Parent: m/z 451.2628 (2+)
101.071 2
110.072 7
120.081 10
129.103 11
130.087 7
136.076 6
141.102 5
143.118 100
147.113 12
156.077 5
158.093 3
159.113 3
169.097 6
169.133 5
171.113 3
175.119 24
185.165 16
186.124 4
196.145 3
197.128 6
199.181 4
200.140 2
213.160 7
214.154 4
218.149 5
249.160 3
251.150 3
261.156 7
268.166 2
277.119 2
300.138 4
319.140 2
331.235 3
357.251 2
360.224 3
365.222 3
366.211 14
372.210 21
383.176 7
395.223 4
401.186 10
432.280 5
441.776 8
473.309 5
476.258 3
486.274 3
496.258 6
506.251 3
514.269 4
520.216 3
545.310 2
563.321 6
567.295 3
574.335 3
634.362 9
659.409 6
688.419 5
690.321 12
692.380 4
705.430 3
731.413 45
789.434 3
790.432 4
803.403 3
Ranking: {"(cam)-IPAMTIAK": 0.90}
Mods: carbamidomethylation on the N-terminus
Molecular formula: C40H72N10O11S
Monoisotopic mass: 900.5103 Da
Bond coverage: 7 of 7
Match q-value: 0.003
Measured neutral mass: 900.511 Da
Stretches of unproven order: none
Matched peaks: y1-H2O = 129.103, y1-NH3 = 130.087, int PA-CO = 141.102, a1 = 143.118, y1 = 147.113, int PA = 169.097, b1 = 171.113, y2-H2O = 200.140, y2 = 218.149, b2 = 268.166, int PAM = 300.138, y3 = 331.235, y7^2 = 366.211, int PAMT = 401.186, y4 = 432.280, int PAMTI = 514.269, y5-H2O = 545.310, y5 = 563.321, y6 = 634.362, y7 = 731.413

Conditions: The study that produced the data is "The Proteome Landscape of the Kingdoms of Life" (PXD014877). The sample: organism: Gallus gallus; fraction: high-pH fraction 7. Proteins were digested with trypsin. Spectra were acquired by HCD fragmentation; the instrument was Q Exactive.